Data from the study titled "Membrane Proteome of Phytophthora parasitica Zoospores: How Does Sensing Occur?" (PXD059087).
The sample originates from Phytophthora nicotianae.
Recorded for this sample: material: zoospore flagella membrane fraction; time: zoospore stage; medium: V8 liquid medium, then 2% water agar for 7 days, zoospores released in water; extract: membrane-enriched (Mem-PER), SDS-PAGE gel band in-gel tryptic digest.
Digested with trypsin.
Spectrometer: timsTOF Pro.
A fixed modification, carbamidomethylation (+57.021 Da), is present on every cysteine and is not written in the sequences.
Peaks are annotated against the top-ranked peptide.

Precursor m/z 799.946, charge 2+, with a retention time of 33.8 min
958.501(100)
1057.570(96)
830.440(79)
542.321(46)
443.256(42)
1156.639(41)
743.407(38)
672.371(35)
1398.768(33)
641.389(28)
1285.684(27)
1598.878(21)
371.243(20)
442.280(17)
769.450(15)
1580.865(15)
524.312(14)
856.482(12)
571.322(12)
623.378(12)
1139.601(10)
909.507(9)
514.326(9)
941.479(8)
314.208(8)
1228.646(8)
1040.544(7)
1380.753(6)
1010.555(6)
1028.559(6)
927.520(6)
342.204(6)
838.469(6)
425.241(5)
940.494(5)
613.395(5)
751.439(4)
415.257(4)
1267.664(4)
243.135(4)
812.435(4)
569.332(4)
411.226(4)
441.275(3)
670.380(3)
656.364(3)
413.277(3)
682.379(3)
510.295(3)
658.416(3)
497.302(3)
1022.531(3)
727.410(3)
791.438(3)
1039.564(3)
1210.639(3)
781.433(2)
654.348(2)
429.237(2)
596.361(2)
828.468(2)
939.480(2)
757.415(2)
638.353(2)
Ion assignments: 371.243 = y3 +PVR, 442.280 = y4 +A, 571.322 = y5 +E, 672.371 = y6 +T, 743.407 = y7 +A, 830.440 = y8 +S, 958.501 = y9 +Q, 1057.570 = y10 +V, 1156.639 = y11 +V, 1285.684 = y12 +E, 1398.768 = y13 +L, 314.208 = b3 +SIL, 443.256 = b4 +E, 542.321 = b5 +V, 641.389 = b6 +V, 769.450 = b7 +Q, 856.482 = b8 +S, 927.520 = b9 +A, 1028.559 = b10 +T, 1228.646 = b12 +EA, 812.435 = y8-H2O, 940.494 = y9-H2O, 941.479 = y9-NH3, 1039.564 = y10-H2O, 1040.544 = y10-NH3, 1267.664 = y12-H2O, 1380.753 = y13-H2O, 425.241 = b4-H2O, 524.312 = b5-H2O, 623.378 = b6-H2O, 751.439 = b7-H2O, 838.469 = b8-H2O, 909.507 = b9-H2O, 1010.555 = b10-H2O, 1139.601 = b11-H2O, 1210.639 = b12-H2O, 415.257 = a4, 514.326 = a5, 613.395 = a6, 791.438 = precursor-NH3++, 1598.878 = precursor, 243.135 = int(LE), 342.204 = int(LEV), 441.275 = int(LEVV)
Candidate sequences: {"SILEVVQSATEAPVR": 0.99}
Modified residues: none
Elemental formula: C69H119N19O24
Bonds covered: 11 of 14
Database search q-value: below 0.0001
Residues whose order the peaks leave open: S1-I2, P13-R15